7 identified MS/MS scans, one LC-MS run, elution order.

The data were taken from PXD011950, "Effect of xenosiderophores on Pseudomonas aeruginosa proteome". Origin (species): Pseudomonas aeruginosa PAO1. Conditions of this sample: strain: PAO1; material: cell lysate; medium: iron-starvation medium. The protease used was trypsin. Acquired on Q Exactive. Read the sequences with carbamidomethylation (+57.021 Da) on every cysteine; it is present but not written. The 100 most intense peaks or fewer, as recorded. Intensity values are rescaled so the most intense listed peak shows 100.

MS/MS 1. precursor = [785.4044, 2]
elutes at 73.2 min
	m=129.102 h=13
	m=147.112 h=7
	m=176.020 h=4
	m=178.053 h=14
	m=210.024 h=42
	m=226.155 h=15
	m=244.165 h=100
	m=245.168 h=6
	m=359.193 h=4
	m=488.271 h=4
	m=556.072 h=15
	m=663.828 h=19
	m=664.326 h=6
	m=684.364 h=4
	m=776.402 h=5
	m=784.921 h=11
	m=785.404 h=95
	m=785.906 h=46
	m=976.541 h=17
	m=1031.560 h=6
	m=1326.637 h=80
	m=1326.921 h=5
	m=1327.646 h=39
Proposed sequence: VLEAFRHEQTDPK
Conf.: 90%
Modified residues: none
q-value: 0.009
Taxon: Pseudomonas aeruginosa
Neutral mass: 1568.794 Da
Residues the ladder does not order: V1-T10
Peak identities:
- 129.102: y1-H2O
- 147.112: y1
- 226.155: y2-H2O
- 244.165: y2
- 245.168: y2 iso1
- 359.193: y3
- 663.828: b11++
- 664.326: b11++ iso1
- 776.402: prec-H2O++
- 785.404: prec++
- 785.906: prec++ iso1
- 1326.637: b11
- 1327.646: b11 iso1

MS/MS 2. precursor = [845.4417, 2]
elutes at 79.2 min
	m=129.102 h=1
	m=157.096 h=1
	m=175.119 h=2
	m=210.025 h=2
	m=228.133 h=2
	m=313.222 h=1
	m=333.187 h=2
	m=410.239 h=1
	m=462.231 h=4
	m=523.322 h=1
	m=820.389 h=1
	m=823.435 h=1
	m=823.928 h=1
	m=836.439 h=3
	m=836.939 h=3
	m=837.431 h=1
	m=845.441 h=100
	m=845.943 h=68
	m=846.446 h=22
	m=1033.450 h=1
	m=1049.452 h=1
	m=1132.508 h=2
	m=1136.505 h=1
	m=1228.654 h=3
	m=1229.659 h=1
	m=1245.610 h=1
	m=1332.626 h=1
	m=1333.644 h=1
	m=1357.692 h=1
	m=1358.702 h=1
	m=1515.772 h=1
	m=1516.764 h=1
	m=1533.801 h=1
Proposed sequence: VGALSIVTESRDESAR
Conf.: 90%
Modified residues: none
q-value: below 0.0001
Taxon: Pseudomonas aeruginosa
Neutral mass: 1688.869 Da
Residues the ladder does not order: V1-G2, L4-E9, S10-D12, S14-A15
Peak identities:
- 129.102: a2
- 157.096: b2
- 175.119: y1
- 228.133: b3
- 333.187: y3
- 410.239: b5-H2O
- 462.231: y4
- 523.322: b6-H2O
- 820.389: y7
- 836.439: prec-H2O++
- 836.939: prec-H2O++ iso1
- 845.441: prec++
- 845.943: prec++ iso1
- 846.446: prec++ iso2
- 1033.450: y9-NH3
- 1132.508: y10-NH3
- 1228.654: b12
- 1229.659: b12 iso1
- 1245.610: y11-NH3
- 1332.626: y12-NH3
- 1357.692: b13
- 1358.702: b13 iso1
- 1515.772: b15
- 1516.764: b15 iso1
- 1533.801: y14

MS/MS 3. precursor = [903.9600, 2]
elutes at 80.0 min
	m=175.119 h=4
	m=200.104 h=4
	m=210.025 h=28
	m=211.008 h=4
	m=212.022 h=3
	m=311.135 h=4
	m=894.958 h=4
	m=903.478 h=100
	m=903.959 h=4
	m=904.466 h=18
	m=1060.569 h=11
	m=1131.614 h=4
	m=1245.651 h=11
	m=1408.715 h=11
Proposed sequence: QAQAYNASALTNAQSLR
Conf.: 90%
Modified residues: none
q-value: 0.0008
Taxon: Pseudomonas aeruginosa
Neutral mass: 1805.905 Da
Residues the ladder does not order: Q1-A2, Q3-A4, S8-L16
Peak identities:
- 175.119: y1
- 200.104: b2
- 311.135: b3-NH3
- 894.958: prec-H2O++
- 903.959: prec++
- 1060.569: y10
- 1131.614: y11
- 1245.651: y12
- 1408.715: y13

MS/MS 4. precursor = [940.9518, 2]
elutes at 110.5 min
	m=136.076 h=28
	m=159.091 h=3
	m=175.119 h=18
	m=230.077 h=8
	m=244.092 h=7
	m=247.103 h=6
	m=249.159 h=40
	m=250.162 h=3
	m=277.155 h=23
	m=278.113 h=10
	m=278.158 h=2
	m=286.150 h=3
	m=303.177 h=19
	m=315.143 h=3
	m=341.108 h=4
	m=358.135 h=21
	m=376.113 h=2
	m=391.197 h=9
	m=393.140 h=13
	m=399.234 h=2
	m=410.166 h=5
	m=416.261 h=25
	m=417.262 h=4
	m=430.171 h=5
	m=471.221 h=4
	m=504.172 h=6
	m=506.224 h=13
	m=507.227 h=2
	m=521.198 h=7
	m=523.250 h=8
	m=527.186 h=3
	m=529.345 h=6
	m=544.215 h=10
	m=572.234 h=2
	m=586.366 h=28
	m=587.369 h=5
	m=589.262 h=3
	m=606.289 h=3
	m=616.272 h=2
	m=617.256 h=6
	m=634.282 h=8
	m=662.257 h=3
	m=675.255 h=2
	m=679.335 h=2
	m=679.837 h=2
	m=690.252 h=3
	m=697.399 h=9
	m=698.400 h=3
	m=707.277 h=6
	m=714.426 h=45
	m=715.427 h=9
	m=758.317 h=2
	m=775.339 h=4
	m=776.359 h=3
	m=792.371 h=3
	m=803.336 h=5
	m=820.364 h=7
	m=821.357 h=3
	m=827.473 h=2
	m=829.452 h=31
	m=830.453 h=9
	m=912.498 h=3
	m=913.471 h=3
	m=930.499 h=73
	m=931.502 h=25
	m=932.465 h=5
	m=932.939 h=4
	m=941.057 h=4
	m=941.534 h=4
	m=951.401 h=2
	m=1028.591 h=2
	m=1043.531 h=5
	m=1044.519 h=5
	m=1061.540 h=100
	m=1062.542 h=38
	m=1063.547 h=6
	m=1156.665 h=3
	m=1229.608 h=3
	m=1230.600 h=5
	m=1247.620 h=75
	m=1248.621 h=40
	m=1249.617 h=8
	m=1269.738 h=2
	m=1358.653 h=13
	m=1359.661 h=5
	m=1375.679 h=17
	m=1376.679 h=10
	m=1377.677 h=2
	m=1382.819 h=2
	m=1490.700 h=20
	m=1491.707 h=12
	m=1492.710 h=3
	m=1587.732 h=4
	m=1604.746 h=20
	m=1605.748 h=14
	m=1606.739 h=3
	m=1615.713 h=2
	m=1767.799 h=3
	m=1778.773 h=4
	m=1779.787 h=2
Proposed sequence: IYNDQWMTDQGLLQR
Conf.: 99%
Modified residues: none
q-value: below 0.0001
Taxon: Pseudomonas aeruginosa
Neutral mass: 1879.889 Da
Residues the ladder does not order: none
Peak identities:
- 136.076: imm. Y
- 159.091: imm. W
- 175.119: y1
- 230.077: int(ND)
- 244.092: int(DQ)
- 249.159: a2
- 250.162: a2 iso1
- 277.155: b2
- 278.113: int(YN)
- 278.158: b2 iso1
- 286.150: y2-NH3
- 303.177: y2
- 315.143: int(QW)
- 358.135: int(NDQ)
- 391.197: b3
- 393.140: int(YND)
- 399.234: y3-NH3
- 416.261: y3
- 417.262: y3 iso1
- 430.171: int(DQW)
- 506.224: b4
- 507.227: b4 iso1
- 521.198: int(YNDQ)
- 529.345: y4
- 544.215: int(NDQW)
- 586.366: y5
- 587.369: y5 iso1
- 606.289: a5
- 616.272: b5-H2O
- 617.256: b5-NH3
- 634.282: b5
- 679.335: y11-H2O++
- 679.837: y11-H2O++ iso1
- 697.399: y6-NH3
- 698.400: y6-NH3 iso1
- 714.426: y6
- 715.427: y6 iso1
- 792.371: a6
- 803.336: b6-NH3
- 820.364: b6
- 829.452: y7
- 830.453: y7 iso1
- 913.471: y8-NH3
- 930.499: y8
- 931.502: y8 iso1
- 951.401: b7
- 1043.531: y9-H2O
- 1044.519: y9-NH3
- 1061.540: y9
- 1062.542: y9 iso1
- 1063.547: y9 iso2
- 1229.608: y10-H2O
- 1230.600: y10-NH3
- 1247.620: y10
- 1248.621: y10 iso1
- 1249.617: y10 iso2
- 1358.653: y11-NH3
- 1359.661: y11-NH3 iso1
- 1375.679: y11
- 1376.679: y11 iso1
- 1377.677: y11 iso2
- 1490.700: y12
- 1491.707: y12 iso1
- 1492.710: y12 iso2
- 1587.732: y13-NH3
- 1604.746: y13
- 1605.748: y13 iso1
- 1606.739: y13 iso2
- 1767.799: y14

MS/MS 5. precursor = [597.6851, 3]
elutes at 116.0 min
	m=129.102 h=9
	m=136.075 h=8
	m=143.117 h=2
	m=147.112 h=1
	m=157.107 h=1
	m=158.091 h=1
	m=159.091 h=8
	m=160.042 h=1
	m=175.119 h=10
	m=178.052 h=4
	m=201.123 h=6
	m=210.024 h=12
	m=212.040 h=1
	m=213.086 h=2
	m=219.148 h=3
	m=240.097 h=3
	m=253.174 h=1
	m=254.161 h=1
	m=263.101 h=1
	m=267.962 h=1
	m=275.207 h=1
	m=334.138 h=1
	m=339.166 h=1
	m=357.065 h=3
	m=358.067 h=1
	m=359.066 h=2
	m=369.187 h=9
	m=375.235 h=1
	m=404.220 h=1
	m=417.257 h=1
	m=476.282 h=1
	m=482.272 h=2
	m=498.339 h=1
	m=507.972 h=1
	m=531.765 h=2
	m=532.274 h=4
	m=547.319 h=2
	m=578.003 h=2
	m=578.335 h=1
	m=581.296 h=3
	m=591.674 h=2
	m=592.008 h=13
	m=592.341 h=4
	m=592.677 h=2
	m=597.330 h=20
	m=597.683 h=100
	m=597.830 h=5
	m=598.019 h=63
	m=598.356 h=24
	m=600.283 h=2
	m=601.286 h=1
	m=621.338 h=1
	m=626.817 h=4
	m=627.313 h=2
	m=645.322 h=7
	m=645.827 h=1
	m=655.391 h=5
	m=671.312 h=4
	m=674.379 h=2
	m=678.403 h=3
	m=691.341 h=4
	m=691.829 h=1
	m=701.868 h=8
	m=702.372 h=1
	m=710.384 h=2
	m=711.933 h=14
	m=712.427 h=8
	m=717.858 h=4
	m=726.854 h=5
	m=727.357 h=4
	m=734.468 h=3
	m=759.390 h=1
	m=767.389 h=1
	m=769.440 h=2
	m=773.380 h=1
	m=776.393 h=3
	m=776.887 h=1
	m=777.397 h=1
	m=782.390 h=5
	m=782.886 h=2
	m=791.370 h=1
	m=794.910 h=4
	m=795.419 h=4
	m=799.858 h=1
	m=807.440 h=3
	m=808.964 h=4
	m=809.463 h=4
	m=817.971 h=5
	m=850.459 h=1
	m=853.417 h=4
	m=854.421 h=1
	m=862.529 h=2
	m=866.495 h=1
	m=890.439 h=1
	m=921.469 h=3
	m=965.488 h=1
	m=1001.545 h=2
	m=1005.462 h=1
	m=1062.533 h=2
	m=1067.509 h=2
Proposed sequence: RPDIPVYAGAPRPLLR
Conf.: 99%
Modified residues: none
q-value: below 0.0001
Taxon: Pseudomonas aeruginosa
Neutral mass: 1790.033 Da
Residues the ladder does not order: P5-R12, P13-L15
Peak identities:
- 136.075: imm. Y
- 157.107: y1-H2O
- 158.091: y1-NH3
- 175.119: y1
- 254.161: b2
- 369.187: b3
- 482.272: b4
- 498.339: y4
- 591.674: prec-H2O+++
- 592.008: prec-NH3+++
- 592.341: prec-NH3+++ iso1
- 592.677: prec-NH3+++ iso2
- 597.683: prec+++
- 598.019: prec+++ iso1
- 598.356: prec+++ iso2
- 655.391: y12++
- 711.933: y13++
- 734.468: y6-NH3
- 769.440: y14++
- 808.964: b15++
- 809.463: y15-NH3++
- 817.971: y15++
- 862.529: y8-NH3

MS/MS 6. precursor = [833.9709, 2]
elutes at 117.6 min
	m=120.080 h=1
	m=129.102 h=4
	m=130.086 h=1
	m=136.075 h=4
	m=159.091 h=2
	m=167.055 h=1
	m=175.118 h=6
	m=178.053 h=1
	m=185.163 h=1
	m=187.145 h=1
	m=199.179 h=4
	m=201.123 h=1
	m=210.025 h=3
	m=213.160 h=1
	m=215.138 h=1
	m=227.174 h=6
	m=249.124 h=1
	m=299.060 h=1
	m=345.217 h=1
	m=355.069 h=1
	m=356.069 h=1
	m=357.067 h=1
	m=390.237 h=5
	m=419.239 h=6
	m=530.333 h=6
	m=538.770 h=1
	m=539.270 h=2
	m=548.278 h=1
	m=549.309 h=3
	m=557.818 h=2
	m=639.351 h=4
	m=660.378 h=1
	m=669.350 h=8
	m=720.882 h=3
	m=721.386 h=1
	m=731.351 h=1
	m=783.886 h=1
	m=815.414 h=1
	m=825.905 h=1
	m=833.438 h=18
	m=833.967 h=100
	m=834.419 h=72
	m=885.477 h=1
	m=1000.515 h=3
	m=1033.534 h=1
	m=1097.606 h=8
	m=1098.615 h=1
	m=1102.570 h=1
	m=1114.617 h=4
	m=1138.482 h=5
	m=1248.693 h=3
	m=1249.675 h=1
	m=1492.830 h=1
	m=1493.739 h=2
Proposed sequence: LIYYPLVTREPFR
Conf.: 99%
Modified residues: none
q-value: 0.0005
Taxon: Pseudomonas aeruginosa
Neutral mass: 1665.927 Da
Residues the ladder does not order: P5-R9, P11-F12
Peak identities:
- 120.080: imm. F
- 136.075: imm. Y
- 175.118: y1
- 185.163: int(LV-CO)
- 199.179: a2
- 201.123: int(VT)
- 213.160: int(LV)
- 227.174: b2
- 390.237: b3
- 419.239: y3
- 548.278: y4
- 549.309: y9-NH3++
- 557.818: y9++
- 639.351: y10++
- 720.882: y11++
- 721.386: y11++ iso1
- 833.967: prec++
- 1097.606: y9-NH3
- 1098.615: y9-NH3 iso1
- 1248.693: b10

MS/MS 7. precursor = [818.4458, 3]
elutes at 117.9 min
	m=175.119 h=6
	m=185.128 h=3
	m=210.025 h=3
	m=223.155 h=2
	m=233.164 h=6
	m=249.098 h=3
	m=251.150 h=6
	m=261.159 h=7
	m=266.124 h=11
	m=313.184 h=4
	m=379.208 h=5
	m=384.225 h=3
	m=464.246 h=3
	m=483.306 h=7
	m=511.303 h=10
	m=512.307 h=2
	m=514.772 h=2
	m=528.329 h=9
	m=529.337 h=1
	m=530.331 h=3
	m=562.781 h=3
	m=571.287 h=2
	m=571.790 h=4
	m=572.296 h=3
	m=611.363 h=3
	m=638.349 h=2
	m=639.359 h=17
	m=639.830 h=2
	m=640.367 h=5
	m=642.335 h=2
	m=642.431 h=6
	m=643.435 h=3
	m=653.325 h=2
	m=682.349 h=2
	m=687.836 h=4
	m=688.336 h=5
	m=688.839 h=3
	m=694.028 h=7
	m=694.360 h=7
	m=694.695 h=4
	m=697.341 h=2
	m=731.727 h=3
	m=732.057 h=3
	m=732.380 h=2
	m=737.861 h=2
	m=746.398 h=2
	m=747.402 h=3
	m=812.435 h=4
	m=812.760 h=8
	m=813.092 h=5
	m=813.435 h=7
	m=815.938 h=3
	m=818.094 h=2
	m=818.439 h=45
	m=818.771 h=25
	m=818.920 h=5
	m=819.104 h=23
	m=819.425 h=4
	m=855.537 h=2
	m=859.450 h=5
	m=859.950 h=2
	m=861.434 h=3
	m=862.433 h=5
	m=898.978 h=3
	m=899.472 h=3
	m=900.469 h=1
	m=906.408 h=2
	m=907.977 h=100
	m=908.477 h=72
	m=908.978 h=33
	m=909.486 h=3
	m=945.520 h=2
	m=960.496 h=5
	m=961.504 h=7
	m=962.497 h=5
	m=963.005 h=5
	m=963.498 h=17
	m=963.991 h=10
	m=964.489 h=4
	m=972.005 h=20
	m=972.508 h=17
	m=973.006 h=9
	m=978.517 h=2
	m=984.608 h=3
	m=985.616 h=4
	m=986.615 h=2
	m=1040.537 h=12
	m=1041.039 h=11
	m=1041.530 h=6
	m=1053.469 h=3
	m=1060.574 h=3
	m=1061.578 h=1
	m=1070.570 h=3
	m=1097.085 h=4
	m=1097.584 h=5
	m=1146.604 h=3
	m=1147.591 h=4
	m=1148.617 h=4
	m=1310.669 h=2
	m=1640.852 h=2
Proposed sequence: FLLHQPSGGIQGPASNIEIYRR
Conf.: 90%
Modified residues: none
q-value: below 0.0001
Taxon: Pseudomonas aeruginosa
Neutral mass: 2452.316 Da
Residues the ladder does not order: F1-L2, P6-S7, G8-Q11, G12-I17, E18-R21
Peak identities:
- 175.119: y1
- 223.155: int(LH-CO)
- 233.164: a2
- 251.150: int(LH)
- 261.159: b2
- 266.124: int(HQ)
- 379.208: int(LHQ)
- 483.306: a4
- 511.303: b4
- 512.307: b4 iso1
- 611.363: a5
- 638.349: y11++
- 639.359: b5
- 640.367: b5 iso1
- 694.028: y19+++
- 694.360: y19+++ iso1
- 694.695: y19+++ iso2
- 731.727: y20+++
- 732.057: y20+++ iso1
- 812.435: prec-H2O+++
- 812.760: prec-NH3+++
- 813.092: prec-NH3+++ iso1
- 815.938: y15++
- 818.439: prec+++
- 818.771: prec+++ iso1
- 819.104: prec+++ iso2
- 859.450: b17++
- 859.950: b17++ iso1
- 898.978: y17-H2O++
- 899.472: y17-H2O++ iso1
- 907.977: y17++
- 908.477: y17++ iso1
- 908.978: y17++ iso2
- 909.486: y17++ iso3
- 945.520: y7-H2O
- 963.498: y18-NH3++
- 963.991: y18-NH3++ iso1
- 964.489: y18-NH3++ iso2
- 972.005: y18++
- 972.508: y18++ iso1
- 973.006: y18++ iso2
- 1040.537: y19++
- 1041.039: y19++ iso1
- 1097.085: y20++
- 1097.584: y20++ iso1
Probable co-eluting peptide: LLREYHNTNYSVVDTDLIER [z=3] - y4 530.331, y6 746.398, y7 861.434, y8 960.496, y10 1146.604